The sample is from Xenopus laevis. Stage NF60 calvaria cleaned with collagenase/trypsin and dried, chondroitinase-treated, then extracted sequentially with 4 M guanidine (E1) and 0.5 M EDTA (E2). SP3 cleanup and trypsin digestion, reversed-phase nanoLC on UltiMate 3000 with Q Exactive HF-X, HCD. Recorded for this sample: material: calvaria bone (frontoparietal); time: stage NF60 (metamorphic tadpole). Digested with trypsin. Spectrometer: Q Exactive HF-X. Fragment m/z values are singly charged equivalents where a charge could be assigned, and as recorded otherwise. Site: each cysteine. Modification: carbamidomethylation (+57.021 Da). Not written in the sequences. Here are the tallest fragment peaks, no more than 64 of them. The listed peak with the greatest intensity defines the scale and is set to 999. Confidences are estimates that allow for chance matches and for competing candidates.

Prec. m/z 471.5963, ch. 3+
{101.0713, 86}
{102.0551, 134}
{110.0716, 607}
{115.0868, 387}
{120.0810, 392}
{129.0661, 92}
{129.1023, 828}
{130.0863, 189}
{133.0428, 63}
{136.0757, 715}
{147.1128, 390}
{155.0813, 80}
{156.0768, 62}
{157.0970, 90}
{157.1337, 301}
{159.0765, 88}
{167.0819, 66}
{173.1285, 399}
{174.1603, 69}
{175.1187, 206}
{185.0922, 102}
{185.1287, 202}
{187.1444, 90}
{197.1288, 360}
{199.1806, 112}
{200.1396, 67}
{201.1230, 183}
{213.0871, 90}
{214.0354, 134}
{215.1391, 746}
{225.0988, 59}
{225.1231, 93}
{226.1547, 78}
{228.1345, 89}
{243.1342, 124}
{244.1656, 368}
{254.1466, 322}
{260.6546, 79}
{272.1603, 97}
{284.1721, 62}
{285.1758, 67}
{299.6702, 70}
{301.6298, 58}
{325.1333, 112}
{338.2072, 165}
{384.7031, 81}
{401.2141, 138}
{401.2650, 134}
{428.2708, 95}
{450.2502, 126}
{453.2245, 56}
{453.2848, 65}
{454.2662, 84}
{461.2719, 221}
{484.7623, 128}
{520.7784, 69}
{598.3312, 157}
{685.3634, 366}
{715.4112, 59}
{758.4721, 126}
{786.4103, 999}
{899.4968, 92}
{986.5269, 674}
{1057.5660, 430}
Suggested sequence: ELLASLTSHGSGLK (confidence 0.99)
Modified residues: none; Chemical formula: C61H105N17O21; Theoretical neutral mass: 1411.7671 Da; Precursor mass error: -0.0 ppm; Intensity explained: 60%; Protein: MGC82984 protein (serpinf1.L, Q6GN71); Observed mass: 1411.767 Da; Stretches of unproven order: E1-L2, G10-L13
Matched peaks:
- 786.4103: y8
- 129.1023: y1-H2O
- 215.1391: a2
- 986.5269: y10
- 110.0716: Imm-H
- 1057.5660: y11
- 173.1285: internal SL-CO
- 147.1128: y1
- 685.3634: y7
- 157.1337: internal LA-CO
- 461.2719: y5
- 185.1287: internal LA
- 130.0863: y1-NH3
- 201.1230: internal SL
- 338.2072: b3-H2O
- 598.3312: y6
- 102.0551: a1
- 484.7623: y10-H2O^2
- 450.2502: y9^2
- 243.1342: b2
- 272.1603: internal LAS
- 225.1231: b2-H2O
- 899.4968: y9
- 159.0765: internal AS
- 384.7031: y8-H2O^2
- 299.6702: y6^2
- 225.0988: internal SH